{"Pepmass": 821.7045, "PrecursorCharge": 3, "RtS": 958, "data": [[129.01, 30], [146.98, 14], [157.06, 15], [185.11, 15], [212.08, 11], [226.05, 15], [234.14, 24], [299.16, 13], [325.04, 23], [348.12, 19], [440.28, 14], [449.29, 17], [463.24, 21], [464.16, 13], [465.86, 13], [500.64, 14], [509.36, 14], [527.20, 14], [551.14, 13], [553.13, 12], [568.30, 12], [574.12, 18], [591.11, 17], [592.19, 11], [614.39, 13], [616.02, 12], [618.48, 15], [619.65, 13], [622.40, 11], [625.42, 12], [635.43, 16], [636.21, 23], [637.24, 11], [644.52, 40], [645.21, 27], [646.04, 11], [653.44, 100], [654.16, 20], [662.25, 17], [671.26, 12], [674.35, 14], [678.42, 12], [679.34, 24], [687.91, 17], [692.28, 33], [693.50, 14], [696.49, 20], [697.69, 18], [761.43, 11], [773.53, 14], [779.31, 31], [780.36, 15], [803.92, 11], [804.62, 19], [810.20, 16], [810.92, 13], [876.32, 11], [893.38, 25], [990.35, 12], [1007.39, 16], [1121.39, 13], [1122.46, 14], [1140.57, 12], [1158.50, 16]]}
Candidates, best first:
1) ENKPNLNSSSSPSNNNSTQDNSK	very strong
Molecular formula: C95H155N33O44 | Theoretical neutral mass: 2462.0906 Da | Error: +0.4 ppm | Share of listed intensity explained: 43% | Backbone bonds with an ion: 12 of 22 | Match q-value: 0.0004
Fragment matches:
129.01 → y1-H2O
146.98 → y1
226.05 → b2-H2O
234.14 → y2
348.12 → y3
449.29 → b8 2+
463.24 → y4
591.11 → y5
644.52 → y12-H2O 2+
653.44 → y12 2+
679.34 → b6-NH3
692.28 → y6
779.31 → y7
780.36 → y7 iso1
876.32 → y8-NH3
893.38 → y8
990.35 → y9-NH3
1007.39 → y9
1121.39 → y10
1158.50 → b11

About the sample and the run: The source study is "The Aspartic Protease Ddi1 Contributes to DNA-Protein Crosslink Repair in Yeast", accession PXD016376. Material from Saccharomyces cerevisiae was analysed. Sample conditions: material: chromatin fraction. Peptides were generated by digestion with trypsin. The spectra come from Orbitrap Fusion, and fragmentation was by HCD. Low-resolution MS/MS; allow 0.5 m/z on fragment masses.